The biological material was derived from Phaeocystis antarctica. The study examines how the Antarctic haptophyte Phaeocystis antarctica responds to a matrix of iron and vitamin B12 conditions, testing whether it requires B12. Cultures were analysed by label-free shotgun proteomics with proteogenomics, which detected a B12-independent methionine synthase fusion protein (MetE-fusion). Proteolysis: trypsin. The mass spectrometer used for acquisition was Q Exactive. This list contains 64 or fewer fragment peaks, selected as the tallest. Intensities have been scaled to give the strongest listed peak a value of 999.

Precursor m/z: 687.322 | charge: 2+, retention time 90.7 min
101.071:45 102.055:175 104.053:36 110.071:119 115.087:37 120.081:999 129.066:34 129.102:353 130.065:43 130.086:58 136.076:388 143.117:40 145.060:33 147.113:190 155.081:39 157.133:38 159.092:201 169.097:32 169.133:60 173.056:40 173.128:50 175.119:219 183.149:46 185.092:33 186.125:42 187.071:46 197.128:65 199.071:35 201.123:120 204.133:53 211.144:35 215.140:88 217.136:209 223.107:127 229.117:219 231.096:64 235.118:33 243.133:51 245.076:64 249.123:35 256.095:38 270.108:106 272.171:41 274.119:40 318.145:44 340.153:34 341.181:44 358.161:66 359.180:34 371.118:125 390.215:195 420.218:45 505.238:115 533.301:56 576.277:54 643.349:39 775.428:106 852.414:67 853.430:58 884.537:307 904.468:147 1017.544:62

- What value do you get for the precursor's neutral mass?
  The value is 1372.629 Da, the product of (m/z − 1.00728) and 2.

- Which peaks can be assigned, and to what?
  102.06  imm(E)
120.08  imm(F)
129.10  y1-H2O
130.09  y1-NH3
136.08  imm(Y)
145.06  b2
147.11  y1
159.09  imm(W)
186.13  y2-H2O
204.13  y2
274.12  b3-H2O
390.22  y3
505.24  y4
576.28  y5
852.41  y7

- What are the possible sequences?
  GSFTEYLADWGK
How sure: high
Close rivals: nothing close

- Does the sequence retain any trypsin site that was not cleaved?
  No missed cleavages.